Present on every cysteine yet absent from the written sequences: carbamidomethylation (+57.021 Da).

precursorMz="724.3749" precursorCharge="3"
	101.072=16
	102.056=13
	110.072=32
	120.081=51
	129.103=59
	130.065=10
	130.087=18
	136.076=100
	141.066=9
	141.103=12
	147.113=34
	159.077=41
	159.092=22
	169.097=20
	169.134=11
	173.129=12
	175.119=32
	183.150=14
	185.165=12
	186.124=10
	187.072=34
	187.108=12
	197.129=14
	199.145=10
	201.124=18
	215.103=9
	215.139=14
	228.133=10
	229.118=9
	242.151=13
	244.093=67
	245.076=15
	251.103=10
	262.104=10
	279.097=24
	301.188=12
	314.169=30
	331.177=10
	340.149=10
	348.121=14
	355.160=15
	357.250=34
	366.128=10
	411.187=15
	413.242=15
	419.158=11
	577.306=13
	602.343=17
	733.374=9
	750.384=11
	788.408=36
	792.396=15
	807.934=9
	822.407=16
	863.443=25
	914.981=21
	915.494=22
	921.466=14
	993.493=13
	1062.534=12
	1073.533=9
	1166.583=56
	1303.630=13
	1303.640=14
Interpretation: DAGVDVVVIHPSPVNTNFYK
Match probability: 0.90
Mods: none
Chemical formula: C99H151N25O30
Matched intensity: 47%
Backbone bonds with an ion: 7 of 19
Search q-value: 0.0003
Stretches of unproven order: D1-A2, D5-V6, V7-I9, P11-Y19
Labelled peaks:
imm H 110.07
imm F 120.08
y1-H2O 129.10
y1-NH3 130.09
imm Y 136.08
y1 147.11
a2 159.08
b2 187.07
internal AGV 228.13
b3 244.09
internal VDV 314.17
internal VDVV 413.24
b16-NH3++ 792.40
y14++ 807.93
y16++ 914.98
y10 1166.58
y11 1303.64

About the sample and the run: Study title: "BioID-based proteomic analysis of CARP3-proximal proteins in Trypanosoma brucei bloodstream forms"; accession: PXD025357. The sample was prepared from Trypanosoma brucei. Experimental condition: material: cells; time: bloodstream form. Protein cleavage by trypsin. The peptides were measured on Q Exactive. The software merged each recognised isotope cluster into one peak at charge 1.